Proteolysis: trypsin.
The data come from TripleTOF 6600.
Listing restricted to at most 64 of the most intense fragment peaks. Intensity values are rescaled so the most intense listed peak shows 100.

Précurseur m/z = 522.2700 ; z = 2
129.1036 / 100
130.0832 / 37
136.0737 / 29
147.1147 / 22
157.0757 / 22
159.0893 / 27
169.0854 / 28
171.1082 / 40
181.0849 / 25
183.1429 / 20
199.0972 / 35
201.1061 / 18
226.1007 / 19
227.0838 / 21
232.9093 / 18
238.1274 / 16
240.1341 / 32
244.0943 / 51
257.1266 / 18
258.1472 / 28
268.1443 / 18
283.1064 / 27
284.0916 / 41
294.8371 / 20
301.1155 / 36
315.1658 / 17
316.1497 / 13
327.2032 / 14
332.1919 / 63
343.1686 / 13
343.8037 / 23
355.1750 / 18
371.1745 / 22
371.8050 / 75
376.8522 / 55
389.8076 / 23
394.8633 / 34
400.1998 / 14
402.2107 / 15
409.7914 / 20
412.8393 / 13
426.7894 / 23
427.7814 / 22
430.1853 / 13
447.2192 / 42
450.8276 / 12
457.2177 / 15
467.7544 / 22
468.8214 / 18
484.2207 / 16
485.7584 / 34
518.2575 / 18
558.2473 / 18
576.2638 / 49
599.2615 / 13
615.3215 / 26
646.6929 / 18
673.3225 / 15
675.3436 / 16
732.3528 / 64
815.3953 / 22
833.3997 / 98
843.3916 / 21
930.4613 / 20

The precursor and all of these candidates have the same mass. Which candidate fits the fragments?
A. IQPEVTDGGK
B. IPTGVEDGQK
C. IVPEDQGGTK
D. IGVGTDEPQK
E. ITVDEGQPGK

B
Counting the matched b and y ions gives 2 for A, 8 for B, 2 for C, 3 for D and 3 for E.

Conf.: almost certain
Ion assignments: y1-H2O (129.1036), y8 (833.3997), y7 (732.3528), y3 (332.1919), y5 (576.2638), y4 (447.2192), DGQ internal (301.1155), y2-NH3 (258.1472), y8-H2O (815.3953), y1 (147.1147), y9 (930.4613), y5-H2O (558.2473), y3-NH3 (315.1658), y6 (675.3436), y9-NH3 2+ (457.2177), y4-NH3 (430.1853)